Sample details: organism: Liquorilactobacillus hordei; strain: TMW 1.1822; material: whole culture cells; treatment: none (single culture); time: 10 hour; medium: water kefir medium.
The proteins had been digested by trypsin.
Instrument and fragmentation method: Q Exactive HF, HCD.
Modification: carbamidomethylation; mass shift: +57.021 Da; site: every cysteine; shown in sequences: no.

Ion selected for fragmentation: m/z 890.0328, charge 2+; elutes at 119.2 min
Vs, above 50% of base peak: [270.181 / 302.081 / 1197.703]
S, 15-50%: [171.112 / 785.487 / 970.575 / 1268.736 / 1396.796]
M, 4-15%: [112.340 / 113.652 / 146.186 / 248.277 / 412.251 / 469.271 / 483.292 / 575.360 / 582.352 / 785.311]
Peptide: NILAGIPLGIKDNIVTK
Reliability: 0.30
Observed mass: 1778.051 Da
Peak identities: b4 412.251, b5 469.271, b6 582.352, y9-NH3 970.575, y11 1197.703